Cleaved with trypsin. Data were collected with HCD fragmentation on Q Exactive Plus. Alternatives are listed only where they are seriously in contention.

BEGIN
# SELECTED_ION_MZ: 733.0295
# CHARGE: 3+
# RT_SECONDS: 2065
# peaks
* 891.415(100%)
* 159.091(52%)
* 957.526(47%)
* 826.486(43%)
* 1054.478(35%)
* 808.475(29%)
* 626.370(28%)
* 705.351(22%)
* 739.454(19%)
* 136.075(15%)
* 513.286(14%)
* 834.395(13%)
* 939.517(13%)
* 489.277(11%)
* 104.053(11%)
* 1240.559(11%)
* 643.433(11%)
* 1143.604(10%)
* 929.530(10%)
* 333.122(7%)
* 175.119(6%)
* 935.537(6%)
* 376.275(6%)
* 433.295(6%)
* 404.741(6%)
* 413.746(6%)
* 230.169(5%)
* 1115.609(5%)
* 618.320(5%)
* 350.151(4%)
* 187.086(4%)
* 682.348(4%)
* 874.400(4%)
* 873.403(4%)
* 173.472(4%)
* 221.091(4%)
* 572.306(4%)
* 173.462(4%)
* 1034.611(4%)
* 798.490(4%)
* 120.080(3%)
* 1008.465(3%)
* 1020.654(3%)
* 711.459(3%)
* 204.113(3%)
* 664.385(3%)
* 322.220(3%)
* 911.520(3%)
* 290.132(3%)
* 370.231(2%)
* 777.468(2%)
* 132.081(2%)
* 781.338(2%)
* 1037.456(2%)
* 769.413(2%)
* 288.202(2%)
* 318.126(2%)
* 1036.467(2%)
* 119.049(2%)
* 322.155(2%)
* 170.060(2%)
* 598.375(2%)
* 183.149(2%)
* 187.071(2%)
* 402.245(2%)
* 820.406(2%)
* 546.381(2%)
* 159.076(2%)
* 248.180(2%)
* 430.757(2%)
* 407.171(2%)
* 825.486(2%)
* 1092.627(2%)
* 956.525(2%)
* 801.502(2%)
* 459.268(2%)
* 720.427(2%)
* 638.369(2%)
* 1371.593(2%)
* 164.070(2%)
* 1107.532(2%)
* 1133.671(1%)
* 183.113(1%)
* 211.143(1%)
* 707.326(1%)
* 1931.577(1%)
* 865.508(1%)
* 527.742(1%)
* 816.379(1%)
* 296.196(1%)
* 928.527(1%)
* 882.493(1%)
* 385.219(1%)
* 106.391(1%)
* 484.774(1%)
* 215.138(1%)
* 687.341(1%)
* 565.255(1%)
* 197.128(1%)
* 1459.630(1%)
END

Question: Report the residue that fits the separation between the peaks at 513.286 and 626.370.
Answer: The distance between the peaks is 113.084, which fits the residue mass of leucine or isoleucine (L/I), 113.084.

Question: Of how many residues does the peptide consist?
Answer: 17 residues in total.

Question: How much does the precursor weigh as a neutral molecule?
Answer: By the relation M = (m/z − 1.00728) × 3, M is 2196.067 Da.

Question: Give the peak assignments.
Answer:
- 175.119: y1 +R
- 288.202: y2 +I
- 402.245: y3 +N
- 489.277: y4 +S
- 618.320: y5 +E
- 705.351: y6 +S
- 834.395: y7 +E
- 891.415: y8 +G
- 1240.559: y10 +W[Oxidation]F
- 1371.593: y11 +M
- 513.286: b3 +[TMT6plex]-GPE
- 626.370: b4 +L
- 739.454: b5 +L
- 826.486: b6 +S
- 957.526: b7 +M
- 385.219: y3-NH3
- 687.341: y6-H2O
- 816.379: y7-H2O
- 873.403: y8-H2O
- 808.475: b6-H2O
- 939.517: b7-H2O
- 598.375: a4
- 711.459: a5
- 798.490: a6
- 929.530: a7
- 159.076: internal GE-CO
- 187.071: internal GE
- 322.155: internal W[Oxidation]F-CO
- 350.151: internal W[Oxidation]F
- 407.171: internal W[Oxidation]FG
- 104.053: immonium M
- 120.080: immonium F
- 159.091: immonium W
- 230.169: whole tag
- 874.400: y8-H2O iso1

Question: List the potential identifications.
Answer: [TMT6plex]-GPELLSMW[Oxidation]FGESESNIR
P(correct): 98%
Runners-up: n/a
Probable co-eluting peptide: [TMT6plex]-EFC[Carbamidomethyl]DLNVPIIMFDK[TMT6plex], 3+, precursor 733.73. Ions: y1 376.275, y3 638.369, y4 769.413, b4 781.338, y5 882.493, b6 1008.465, y7 1092.627, b7 1107.532